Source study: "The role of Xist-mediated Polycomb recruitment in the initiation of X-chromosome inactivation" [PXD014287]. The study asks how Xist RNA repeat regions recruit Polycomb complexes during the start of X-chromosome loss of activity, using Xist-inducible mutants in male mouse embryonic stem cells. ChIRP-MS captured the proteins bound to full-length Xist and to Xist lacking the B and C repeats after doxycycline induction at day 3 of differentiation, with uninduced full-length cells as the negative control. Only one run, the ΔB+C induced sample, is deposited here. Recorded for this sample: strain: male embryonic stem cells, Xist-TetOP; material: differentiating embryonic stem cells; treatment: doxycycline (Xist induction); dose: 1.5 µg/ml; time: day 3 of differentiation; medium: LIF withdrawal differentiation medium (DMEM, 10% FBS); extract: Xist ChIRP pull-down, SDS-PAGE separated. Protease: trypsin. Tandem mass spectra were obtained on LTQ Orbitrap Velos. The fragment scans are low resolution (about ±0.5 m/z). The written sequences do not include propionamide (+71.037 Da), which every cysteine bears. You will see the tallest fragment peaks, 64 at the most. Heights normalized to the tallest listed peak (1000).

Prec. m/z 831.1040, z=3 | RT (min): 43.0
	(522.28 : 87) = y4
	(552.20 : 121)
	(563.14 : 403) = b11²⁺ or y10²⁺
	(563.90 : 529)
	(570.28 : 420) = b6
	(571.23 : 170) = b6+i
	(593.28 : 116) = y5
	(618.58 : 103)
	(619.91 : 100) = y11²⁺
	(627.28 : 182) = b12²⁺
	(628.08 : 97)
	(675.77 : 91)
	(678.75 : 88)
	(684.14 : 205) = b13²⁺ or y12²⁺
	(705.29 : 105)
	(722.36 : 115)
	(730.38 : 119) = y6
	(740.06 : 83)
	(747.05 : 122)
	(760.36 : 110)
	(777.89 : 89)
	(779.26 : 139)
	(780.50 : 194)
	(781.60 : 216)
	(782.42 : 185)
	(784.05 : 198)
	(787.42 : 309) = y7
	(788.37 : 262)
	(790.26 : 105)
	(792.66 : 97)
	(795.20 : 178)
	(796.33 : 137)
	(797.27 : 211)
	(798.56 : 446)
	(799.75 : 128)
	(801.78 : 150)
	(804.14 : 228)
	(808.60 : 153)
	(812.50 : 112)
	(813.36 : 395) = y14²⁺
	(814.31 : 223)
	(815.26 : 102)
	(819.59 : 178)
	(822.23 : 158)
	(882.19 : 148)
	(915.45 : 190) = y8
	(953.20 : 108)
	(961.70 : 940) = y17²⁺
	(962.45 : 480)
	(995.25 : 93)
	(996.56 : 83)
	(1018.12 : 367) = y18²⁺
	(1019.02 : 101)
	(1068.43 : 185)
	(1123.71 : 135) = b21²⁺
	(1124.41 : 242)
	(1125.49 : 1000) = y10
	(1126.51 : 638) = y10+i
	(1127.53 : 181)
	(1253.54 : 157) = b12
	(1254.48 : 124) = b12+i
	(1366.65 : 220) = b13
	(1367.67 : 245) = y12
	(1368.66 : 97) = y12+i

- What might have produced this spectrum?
  AAGEKIPLSQEEIPLQGHAFEAR (99%)

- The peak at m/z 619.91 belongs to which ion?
  The annotation at m/z 619.91 is y11²⁺, which stands for the last 11 residues (IPLQGHAFEAR), charge 2+.